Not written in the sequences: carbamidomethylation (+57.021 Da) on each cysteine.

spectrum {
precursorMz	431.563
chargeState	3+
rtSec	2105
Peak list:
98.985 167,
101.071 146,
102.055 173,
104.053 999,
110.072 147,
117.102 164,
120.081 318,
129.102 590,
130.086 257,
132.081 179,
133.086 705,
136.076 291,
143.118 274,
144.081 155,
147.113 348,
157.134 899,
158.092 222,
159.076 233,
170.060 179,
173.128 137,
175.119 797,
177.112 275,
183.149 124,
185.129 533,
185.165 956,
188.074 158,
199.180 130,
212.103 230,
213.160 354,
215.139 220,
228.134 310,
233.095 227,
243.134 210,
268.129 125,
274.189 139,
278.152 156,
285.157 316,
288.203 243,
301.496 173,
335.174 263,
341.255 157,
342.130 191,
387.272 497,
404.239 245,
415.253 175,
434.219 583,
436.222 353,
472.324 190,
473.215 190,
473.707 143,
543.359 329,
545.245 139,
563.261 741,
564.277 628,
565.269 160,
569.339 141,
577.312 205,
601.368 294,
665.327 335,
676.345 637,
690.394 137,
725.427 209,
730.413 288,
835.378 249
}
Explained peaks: 147.113 y1 +K | 278.152 y2 +M | 335.174 y3 +G | 436.222 y4 +T | 564.277 y6 +GA | 665.327 y7 +T | 213.160 b2 +VI | 129.102 y1-H2O | 130.086 y1-NH3 | 835.378 y9-H2O | 185.165 a2 | 285.157 VQG internal | 101.071 immonium Q | 104.053 immonium M
Interpretation: VIVQGMTGATGMK
ID confidence: 0.99
Theoretical neutral mass: 1291.6628 Da | Bond coverage: 7 of 12 | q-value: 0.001 | Protein match: Succinate--CoA ligase [ADP-forming] subunit alpha (sucD, A0ABY6IDA1) | Neutral mass: 1291.667 Da

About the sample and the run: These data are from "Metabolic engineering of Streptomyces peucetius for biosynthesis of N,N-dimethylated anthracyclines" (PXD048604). The sample derives from Streptomyces peucetius subsp. caesius. Proteins were cut into peptides with trypsin. Acquisition: HCD on Q Exactive HF.